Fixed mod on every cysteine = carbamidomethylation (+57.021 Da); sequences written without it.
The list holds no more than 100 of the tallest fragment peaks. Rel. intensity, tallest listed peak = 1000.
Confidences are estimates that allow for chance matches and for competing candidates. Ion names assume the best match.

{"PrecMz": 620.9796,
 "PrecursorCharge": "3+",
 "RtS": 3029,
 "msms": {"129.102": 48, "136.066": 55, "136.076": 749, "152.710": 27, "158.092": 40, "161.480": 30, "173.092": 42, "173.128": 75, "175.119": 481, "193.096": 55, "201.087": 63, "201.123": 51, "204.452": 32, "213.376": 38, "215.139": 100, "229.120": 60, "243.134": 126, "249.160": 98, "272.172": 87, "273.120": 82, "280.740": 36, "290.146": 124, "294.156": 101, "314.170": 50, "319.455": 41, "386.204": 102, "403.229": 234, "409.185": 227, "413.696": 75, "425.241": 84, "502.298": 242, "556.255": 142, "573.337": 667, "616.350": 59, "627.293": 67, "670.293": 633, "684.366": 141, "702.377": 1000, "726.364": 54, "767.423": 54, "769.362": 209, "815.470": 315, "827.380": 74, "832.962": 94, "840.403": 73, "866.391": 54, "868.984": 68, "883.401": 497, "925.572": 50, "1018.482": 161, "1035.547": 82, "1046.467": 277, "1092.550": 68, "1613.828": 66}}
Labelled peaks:
- 129.102: a1
- 136.076: imm. Y
- 158.092: y1-NH3
- 173.092: int(EA-CO)
- 175.119: y1
- 201.087: int(EA)
- 201.123: int(LD-CO)
- 215.139: int(IE-CO)
- 229.120: int(LD)
- 243.134: int(IE)
- 273.120: y2-NH3
- 290.146: y2
- 294.156: b2
- 314.170: int(IEA)
- 386.204: y3-NH3
- 403.229: y3
- 409.185: b3
- 413.696: b7 2+
- 502.298: y4
- 556.255: b4
- 573.337: y5
- 670.293: b5
- 684.366: y6-H2O
- 702.377: y6
- 769.362: b6
- 815.470: y7
- 883.401: b8
- 1035.547: y9
- 1046.467: b9
Suggested sequence: [+43.0058]-LHDFNVGGYIEAVLDR, fairly confident
Modifications: carbamylation on the N-terminus
Molecular formula: C83H125N23O26
Calculated mass: 1859.9166 Da
Error: +0.2 ppm
Explained intensity: 81%
Bonds covered: 14 of 15
Precursor neutral mass: 1859.917 Da
Stretches of unproven order: L1-H2

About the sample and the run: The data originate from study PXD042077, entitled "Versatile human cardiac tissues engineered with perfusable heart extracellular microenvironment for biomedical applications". The biological material was derived from Sus scrofa domesticus. Experimental condition: material: decellularized heart extracellular matrix hydrogel. Enzyme: trypsin. Measured on Q Exactive HF (HCD).